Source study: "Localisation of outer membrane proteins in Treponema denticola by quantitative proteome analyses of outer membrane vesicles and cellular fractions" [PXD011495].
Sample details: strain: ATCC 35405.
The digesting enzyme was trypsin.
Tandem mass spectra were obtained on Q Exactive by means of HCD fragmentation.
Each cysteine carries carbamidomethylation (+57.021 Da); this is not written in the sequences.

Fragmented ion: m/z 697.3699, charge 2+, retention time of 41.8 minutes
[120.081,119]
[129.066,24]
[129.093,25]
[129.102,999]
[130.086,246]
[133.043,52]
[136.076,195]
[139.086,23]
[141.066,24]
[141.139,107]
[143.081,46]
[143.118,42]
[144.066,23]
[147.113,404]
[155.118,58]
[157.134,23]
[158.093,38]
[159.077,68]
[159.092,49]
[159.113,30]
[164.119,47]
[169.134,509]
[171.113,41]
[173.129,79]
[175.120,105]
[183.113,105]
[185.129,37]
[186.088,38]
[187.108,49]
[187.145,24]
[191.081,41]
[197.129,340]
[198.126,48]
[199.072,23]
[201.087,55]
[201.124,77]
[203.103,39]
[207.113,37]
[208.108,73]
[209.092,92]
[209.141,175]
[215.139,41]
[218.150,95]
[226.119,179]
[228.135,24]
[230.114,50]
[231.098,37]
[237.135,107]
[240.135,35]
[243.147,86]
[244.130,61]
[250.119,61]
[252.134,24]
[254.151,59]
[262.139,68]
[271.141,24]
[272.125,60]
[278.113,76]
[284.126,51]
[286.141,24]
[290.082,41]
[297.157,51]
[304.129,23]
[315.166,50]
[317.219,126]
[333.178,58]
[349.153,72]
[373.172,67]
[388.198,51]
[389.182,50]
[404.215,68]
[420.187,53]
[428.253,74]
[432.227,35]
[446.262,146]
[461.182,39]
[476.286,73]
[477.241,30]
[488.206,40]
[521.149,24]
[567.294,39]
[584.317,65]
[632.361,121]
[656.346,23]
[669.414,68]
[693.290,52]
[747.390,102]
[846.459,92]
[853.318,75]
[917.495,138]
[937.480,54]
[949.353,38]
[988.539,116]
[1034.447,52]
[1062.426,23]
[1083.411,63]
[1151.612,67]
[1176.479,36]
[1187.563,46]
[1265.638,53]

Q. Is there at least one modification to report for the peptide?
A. No, none.

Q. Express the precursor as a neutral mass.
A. 1392.725 Da. Working: subtract the proton mass 1.00728 from the m/z, then multiply by 2.

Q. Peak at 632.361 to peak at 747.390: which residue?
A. The separation is 115.029, consistent with aspartate (D) at residue mass 115.027.

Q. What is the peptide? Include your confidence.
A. KNYAAVDSVEGIK (near certain)

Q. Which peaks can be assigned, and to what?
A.
129.102,y1-H2O
130.086,y1-NH3
136.076,imm. Y
147.113,y1
226.119,b2-NH3
243.147,b2
286.141,int AVD
317.219,y3
349.153,int NYA
373.172,int AVDS
388.198,b3-H2O
389.182,b3-NH3
420.187,int NYAA
428.253,y4-H2O
446.262,y4
567.294,y11-H2O²⁺
632.361,y6
747.390,y7
846.459,y8
917.495,y9
988.539,y10
1265.638,y12

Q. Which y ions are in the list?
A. y1, y3, y4, y6, y7, y8, y9, y10 and y12.